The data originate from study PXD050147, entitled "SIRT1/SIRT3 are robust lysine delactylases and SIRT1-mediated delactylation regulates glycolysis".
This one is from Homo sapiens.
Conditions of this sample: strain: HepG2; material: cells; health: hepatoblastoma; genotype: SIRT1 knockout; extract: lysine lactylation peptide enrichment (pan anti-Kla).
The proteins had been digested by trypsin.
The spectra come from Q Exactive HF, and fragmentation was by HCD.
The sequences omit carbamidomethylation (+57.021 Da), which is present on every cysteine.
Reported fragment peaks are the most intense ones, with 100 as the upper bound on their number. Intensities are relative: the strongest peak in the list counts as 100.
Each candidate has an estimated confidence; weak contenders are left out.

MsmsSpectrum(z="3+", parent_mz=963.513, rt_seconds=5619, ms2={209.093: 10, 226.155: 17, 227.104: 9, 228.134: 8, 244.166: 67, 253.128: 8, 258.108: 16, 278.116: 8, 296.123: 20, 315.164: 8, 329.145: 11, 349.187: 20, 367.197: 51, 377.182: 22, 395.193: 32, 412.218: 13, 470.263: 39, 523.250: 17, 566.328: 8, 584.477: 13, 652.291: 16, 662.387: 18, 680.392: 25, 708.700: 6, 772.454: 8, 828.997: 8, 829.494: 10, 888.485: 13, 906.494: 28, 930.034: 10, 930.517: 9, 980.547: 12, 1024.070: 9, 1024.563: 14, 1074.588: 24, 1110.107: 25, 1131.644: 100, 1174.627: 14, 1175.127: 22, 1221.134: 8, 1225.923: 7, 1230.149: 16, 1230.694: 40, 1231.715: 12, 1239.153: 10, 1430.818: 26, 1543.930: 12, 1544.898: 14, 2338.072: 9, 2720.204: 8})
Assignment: EPSVQEATSTSDILK[+72.0211]VPKPEPIPEPK [75%]; another sequence or form [25%]
Peaks accounted for: y10 (1131.644) | y2 (244.166) | y11 (1230.694) | y4 (470.263) | b4-H2O (395.193) | y8 (906.494) | y12 (1430.818) | y20 2+ (1110.107) | y6 (680.392) | y19 2+ (1074.588) | y21 2+ isotope (1175.127) | b3-H2O (296.123) | y6-H2O (662.387) | b5-H2O (523.250) | y2-H2O (226.155) | internal QE (258.108) | y22-NH3 2+ (1230.149) | b6-H2O (652.291) | y21 2+ (1174.627) | y18 2+ isotope (1024.563) | internal PSVQ (412.218) | y8-H2O (888.485) | y17 2+ (980.547) | y13 (1543.930) | internal QEA (329.145) | y14 2+ isotope (829.494) | y16 2+ (930.034) | b2-H2O (209.093) | b2 (227.104) | y18 2+ (1024.070) | y13 2+ (772.454) | y14 2+ (828.997) | y10 2+ (566.328) | internal VQ (228.134) | internal SVQ (315.164)